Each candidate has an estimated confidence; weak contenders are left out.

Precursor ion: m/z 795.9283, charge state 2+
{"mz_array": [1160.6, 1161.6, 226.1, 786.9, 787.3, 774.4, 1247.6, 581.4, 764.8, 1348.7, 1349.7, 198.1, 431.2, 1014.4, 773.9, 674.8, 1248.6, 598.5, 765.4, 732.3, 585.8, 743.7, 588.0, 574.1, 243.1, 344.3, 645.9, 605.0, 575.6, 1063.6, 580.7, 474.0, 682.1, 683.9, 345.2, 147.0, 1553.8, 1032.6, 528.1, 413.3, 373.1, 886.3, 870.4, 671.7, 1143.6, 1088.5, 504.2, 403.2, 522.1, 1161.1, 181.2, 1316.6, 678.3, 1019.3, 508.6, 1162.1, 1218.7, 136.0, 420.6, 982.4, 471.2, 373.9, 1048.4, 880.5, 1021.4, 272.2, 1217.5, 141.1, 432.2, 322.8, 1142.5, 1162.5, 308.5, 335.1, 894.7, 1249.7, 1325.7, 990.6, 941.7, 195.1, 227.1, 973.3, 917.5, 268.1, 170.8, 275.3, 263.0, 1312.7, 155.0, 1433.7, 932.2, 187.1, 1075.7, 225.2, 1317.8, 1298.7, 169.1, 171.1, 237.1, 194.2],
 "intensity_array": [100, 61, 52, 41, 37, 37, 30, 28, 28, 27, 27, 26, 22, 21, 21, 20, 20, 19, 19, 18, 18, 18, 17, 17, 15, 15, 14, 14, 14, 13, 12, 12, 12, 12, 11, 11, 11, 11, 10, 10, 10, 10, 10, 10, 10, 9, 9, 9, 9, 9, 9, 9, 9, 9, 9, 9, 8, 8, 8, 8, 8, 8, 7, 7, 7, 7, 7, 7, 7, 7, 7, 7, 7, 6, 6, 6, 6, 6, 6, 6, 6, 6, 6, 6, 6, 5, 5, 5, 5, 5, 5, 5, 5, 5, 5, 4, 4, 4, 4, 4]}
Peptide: GK(cam)TSPPYGLETQKK, weak; alternatively (cam)-GKTSPPYGLETQKK, very weak
The doubt is over which residue is modified.
Observed mass: 1589.842 Da
What each peak is for the leading candidate: 136.0 is imm. Y | 147.0 is y1 | 225.2 is b2-18 | 226.1 is b2-17 | 243.1 is b2 | 275.3 is y2 | 344.3 is b3 | 403.2 is y3 or a4 | 413.3 is b4-18 | 431.2 is b4 | 432.2 is b4 13C | 504.2 is y4 | 528.1 is b5 | 580.7 is y10^2+ | 674.8 is y12^2+ | 786.9 is p-18^2+ | 1063.6 is y9 | 1142.5 is y10-18 | 1143.6 is y10-17 | 1160.6 is y10 | 1247.6 is y11 | 1248.6 is y11 13C | 1298.7 is b12-18 | 1316.6 is b12 | 1317.8 is b12 13C | 1348.7 is y12 | 1349.7 is y12 13C

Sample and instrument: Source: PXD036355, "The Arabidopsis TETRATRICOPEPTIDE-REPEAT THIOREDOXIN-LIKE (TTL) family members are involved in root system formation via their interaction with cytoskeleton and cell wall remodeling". The biological material was derived from Arabidopsis thaliana. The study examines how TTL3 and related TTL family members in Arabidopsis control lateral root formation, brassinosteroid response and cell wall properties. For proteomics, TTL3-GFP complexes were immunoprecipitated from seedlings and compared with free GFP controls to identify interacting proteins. Recorded for this sample: material: seedlings (2-week-old); extract: anti-GFP immunoprecipitate. Digestion was done with trypsin. Instrument: Orbitrap Fusion. Fragment masses are of low resolution, good to about 0.5 m/z.